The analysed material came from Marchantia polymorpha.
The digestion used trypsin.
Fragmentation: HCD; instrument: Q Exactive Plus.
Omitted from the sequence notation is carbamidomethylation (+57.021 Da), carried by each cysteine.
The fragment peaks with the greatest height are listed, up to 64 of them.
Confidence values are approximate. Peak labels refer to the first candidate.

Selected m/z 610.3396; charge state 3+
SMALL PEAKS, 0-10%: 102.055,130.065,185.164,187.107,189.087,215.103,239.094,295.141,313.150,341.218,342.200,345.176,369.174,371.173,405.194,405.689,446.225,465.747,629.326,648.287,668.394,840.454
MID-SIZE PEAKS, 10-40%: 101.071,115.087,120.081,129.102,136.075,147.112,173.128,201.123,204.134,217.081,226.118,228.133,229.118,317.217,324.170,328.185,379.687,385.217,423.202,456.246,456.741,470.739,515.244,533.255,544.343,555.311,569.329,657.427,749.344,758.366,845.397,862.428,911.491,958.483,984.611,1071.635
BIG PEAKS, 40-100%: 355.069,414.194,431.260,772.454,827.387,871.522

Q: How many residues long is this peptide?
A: Its length is 17 residues.

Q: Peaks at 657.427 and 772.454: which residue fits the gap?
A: That is a gap of 115.027, so it matches aspartate (D) (residue mass 115.027).

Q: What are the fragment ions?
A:
m/z 101.07: Q immonium
m/z 129.10: y1-H2O+
m/z 147.11: y1+
m/z 173.13: internal SI-CO
m/z 187.11: y2-NH3+
m/z 189.09: a2+
m/z 201.12: internal SI
m/z 204.13: y2+
m/z 215.10: b4-NH3++
m/z 217.08: b2+
m/z 226.12: internal PQ
m/z 228.13: internal IN
m/z 229.12: internal DL
m/z 295.14: internal SPQ-H2O
m/z 313.15: internal SPQ
m/z 317.22: y3+
m/z 328.19: internal IVD
m/z 341.22: internal LIN
m/z 342.20: internal DLI
m/z 345.18: b3+
m/z 371.17: b7-NH3++
m/z 379.69: b7++
m/z 414.19: b8-H2O++
m/z 423.20: b8++
m/z 431.26: y4+
m/z 446.23: b4+
m/z 456.25: internal DLIN
m/z 470.74: b9-H2O++
m/z 515.24: b5-H2O+
m/z 533.26: b5+
m/z 544.34: y5+
m/z 657.43: y6+
m/z 758.37: b7+
m/z 772.45: y7+
m/z 827.39: b8-H2O+
m/z 845.40: b8+
m/z 871.52: y8+
m/z 958.48: b9+
m/z 984.61: y9+
m/z 1071.64: y10+

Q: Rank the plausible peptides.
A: TDKTSPQSIVDLINLGK (0.99)